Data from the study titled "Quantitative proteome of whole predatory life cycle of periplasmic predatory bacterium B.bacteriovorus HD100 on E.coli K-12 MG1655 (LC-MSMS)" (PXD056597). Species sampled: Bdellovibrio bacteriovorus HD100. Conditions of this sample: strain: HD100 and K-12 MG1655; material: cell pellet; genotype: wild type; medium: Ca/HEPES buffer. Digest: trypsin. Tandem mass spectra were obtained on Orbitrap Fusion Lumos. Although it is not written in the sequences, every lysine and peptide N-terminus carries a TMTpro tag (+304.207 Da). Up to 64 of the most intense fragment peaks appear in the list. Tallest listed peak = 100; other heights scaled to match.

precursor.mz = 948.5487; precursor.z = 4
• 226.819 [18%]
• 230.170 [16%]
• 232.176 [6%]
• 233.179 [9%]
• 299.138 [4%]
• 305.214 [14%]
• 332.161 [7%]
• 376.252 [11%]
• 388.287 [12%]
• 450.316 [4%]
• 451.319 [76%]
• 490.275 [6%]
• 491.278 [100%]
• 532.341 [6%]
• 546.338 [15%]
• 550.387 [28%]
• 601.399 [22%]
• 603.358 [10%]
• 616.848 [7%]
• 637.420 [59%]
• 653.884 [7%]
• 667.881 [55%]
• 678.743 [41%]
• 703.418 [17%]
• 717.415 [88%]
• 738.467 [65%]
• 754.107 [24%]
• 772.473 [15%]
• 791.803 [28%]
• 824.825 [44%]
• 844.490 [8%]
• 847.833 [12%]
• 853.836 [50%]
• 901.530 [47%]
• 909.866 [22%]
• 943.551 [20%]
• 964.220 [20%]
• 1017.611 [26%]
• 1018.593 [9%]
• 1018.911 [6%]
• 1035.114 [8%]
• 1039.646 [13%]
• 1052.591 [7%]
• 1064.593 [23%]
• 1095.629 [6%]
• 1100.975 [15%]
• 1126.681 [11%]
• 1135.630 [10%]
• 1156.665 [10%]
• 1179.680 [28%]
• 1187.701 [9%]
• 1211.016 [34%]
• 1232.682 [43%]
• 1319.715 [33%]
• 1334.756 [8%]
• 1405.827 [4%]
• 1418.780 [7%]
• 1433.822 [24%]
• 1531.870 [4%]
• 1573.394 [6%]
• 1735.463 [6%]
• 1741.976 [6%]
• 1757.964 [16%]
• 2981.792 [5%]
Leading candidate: ADPAKNEVPAKPELVSPAYYTSVK
ID confidence: 0.99
Mods: only the fixed ones; Formula: C149[13C]28H284N32[15N]8O49; Calculated mass: 3790.1663 Da; Error: -0.2 ppm; Bonds covered: 19 of 23; Neutral mass: 3790.166 Da; Stretches of unproven order: P3-K5, P9-A10, P12-E13
Peak assignments:
| m/z | ion |
|---|---|
| 305.21 | intact tag |
| 332.16 | internal PAY |
| 376.25 | b1 |
| 451.32 | y1 |
| 491.28 | b2 |
| 546.34 | b5++ |
| 550.39 | y2 |
| 601.40 | internal PAK |
| 603.36 | b6++ |
| 616.85 | y8++ |
| 637.42 | y3 |
| 667.88 | b7++ |
| 678.74 | b11+++ |
| 717.42 | b8++ |
| 738.47 | y4 |
| 754.11 | b13+++ |
| 791.80 | b14+++ |
| 824.83 | b15+++ |
| 853.84 | b16+++ |
| 901.53 | y5 |
| 909.87 | b18+++ |
| 943.55 | internal PAKNEV |
| 964.22 | b19+++ |
| 1017.61 | b11++ |
| 1064.59 | y6 |
| 1095.63 | y14++ |
| 1100.98 | y22+++ |
| 1135.63 | y7 |
| 1179.68 | y16++ |
| 1187.70 | b6-H2O |
| 1232.68 | y8 |
| 1319.72 | y9 |
| 1334.76 | b7 |
| 1405.83 | a8 |
| 1418.78 | y10 |
| 1433.82 | b8 |
| 1531.87 | y11 |
| 1757.96 | y13 |